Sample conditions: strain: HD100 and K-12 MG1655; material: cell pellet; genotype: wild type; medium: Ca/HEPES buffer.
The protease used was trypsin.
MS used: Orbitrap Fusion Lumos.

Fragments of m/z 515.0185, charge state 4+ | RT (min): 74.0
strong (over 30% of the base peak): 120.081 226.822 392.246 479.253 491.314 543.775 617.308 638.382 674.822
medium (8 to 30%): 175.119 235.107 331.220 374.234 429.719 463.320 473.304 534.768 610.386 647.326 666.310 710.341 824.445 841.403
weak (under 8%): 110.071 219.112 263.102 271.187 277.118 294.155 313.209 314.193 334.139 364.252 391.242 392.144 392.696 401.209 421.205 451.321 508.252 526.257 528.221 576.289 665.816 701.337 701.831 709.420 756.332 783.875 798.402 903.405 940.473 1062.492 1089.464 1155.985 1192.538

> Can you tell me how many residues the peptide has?
15 amino acid residues.

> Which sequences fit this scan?
1) (tmtpro)-SVFADFEVGHAFDRR, probability 0.99

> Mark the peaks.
[(491.314, "b2"), (120.081, "imm F"), (392.246, "b1"), (617.308, "y10^2+"), (638.382, "b3"), (543.775, "y9^2+"), (479.253, "y8^2+"), (674.822, "y11^2+"), (710.341, "y12^2+"), (331.220, "y2"), (429.719, "y7^2+"), (824.445, "b5"), (175.119, "y1"), (473.304, "b2-H2O"), (463.320, "a2"), (647.326, "y5-NH3"), (666.310, "y11-NH3^2+"), (534.768, "y9-H2O^2+"), (235.107, "int(DF-CO)"), (610.386, "a3"), (841.403, "y7-NH3"), (783.875, "y13^2+"), (701.831, "y12-NH3^2+"), (392.696, "y6-NH3^2+"), (421.205, "y7-NH3^2+"), (665.816, "y11-H2O^2+"), (277.118, "int(FE)"), (110.071, "imm H"), (334.139, "int(FAD)"), (314.193, "y2-NH3"), (392.144, "int(DFE)"), (709.420, "b4"), (364.252, "a1"), (401.209, "y6^2+"), (313.209, "y2-H2O"), (263.102, "int(DF)"), (576.289, "y4-NH3"), (940.473, "y8-NH3"), (701.337, "y12-H2O^2+"), (294.155, "int(VGH)"), (219.112, "int(FA)")]

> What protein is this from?
Uncharacterized protein (Bd1662, Q6MMG9), residues 274 to 288.

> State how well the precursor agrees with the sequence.
The expected m/z is 515.0186, making the error -0.1 ppm.

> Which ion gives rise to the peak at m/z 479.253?
It is y8^2+ at m/z 479.253: the last 8 residues (VGHAFDRR), charge 2+.